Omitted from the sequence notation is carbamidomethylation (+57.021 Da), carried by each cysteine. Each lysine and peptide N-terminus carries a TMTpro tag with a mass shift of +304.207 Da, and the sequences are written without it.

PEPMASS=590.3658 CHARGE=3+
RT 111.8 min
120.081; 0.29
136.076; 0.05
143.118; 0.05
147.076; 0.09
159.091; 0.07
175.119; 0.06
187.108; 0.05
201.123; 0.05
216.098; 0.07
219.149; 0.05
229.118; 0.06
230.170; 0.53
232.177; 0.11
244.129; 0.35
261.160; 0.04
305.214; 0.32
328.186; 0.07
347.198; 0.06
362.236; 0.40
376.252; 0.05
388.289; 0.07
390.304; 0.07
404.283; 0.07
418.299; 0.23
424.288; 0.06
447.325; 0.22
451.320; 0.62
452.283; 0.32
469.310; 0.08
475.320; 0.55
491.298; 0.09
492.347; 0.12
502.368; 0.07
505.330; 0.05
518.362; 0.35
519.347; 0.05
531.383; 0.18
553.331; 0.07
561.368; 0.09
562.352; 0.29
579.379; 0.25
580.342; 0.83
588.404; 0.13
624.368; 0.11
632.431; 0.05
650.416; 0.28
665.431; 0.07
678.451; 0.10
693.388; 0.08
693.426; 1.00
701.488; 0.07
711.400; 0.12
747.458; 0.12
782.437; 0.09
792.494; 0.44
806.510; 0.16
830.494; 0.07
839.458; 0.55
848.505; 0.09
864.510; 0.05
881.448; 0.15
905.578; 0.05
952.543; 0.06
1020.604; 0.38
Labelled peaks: {"y(1)": 451.320, "y(2)": 579.379, "y(3)": 650.416, "y(5)": 864.510, "b(1)": 452.283, "b(2)": 580.342, "b(3)": 693.426, "b(4)": 792.494, "b(5)": 905.578, "b(6)": 1020.604, "y(2)-H2O": 561.368, "y(2)-NH3": 562.352, "a(1)": 424.288, "a(3)": 665.431, "int LD-CO": 201.123, "int LD": 229.118, "int VLD": 328.186, "imm. F": 120.081, "tag ion": 305.214}
Assignment: FQLVLDVAQK (prob. 99%)
Modified residues: only the fixed ones
Precursor error: +0.7 ppm
Bonds covered: 9 of 9
Taxon: Mus musculus
Measured neutral mass: 1768.076 Da
Residues the ladder does not order: none

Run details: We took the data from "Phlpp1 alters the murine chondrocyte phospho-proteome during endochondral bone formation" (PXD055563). Biological source: Mus musculus. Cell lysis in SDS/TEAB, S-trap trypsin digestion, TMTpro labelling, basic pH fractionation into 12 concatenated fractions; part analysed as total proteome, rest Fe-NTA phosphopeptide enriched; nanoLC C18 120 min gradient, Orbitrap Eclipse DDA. Conditions of this sample: material: chondrocytes; extract: total protein (unenriched); fraction: 08. Proteins were cut into peptides with trypsin.